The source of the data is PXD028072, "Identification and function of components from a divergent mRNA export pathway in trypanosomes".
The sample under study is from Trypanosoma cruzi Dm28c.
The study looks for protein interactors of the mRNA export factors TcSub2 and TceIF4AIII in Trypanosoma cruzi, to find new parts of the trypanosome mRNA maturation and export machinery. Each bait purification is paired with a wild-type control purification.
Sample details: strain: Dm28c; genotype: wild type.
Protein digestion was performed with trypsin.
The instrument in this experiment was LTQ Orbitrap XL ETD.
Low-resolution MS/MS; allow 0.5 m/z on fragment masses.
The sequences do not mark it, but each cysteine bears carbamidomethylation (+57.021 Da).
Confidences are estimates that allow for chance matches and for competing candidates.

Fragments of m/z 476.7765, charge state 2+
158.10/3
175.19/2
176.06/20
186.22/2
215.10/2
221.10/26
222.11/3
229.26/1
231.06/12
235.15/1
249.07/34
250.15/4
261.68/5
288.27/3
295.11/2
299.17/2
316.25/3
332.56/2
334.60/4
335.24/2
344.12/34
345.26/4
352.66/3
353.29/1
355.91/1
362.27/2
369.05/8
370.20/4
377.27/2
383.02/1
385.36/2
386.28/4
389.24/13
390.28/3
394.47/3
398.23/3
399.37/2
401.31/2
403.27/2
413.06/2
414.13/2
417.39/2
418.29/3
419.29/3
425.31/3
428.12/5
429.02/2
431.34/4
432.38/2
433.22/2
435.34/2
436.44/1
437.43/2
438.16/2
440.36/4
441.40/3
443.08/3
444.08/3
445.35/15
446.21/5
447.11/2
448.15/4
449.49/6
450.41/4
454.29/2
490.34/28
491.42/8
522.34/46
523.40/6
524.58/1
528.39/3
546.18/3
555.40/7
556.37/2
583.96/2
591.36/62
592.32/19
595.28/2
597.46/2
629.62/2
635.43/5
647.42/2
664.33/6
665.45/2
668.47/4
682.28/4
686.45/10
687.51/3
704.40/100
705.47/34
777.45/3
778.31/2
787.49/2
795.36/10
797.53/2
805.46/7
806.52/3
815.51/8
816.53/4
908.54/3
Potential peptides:
1. FTLTTTIR [0.99]
Mods: none
Precursor mass error: -0.5 ppm
Measured neutral mass: 951.538 Da
Residues the ladder does not order: I7-R8
Ion assignments:
  704.40 y6
  591.36 y5
  249.07 b2
  344.12 b3-H2O
  705.47 y6 iso1
  490.34 y4
  221.10 a2
  592.32 y5 iso1
  445.35 b4-H2O
  389.24 y3
  231.06 b2-H2O
  686.45 y6-H2O
  491.42 y4 iso1
  805.46 y7
  446.21 b4-H2O iso1
  806.52 y7 iso1
  288.27 y2
  687.51 y6-H2O iso1
  390.28 y3 iso1
  158.10 y1-NH3
  787.49 y7-H2O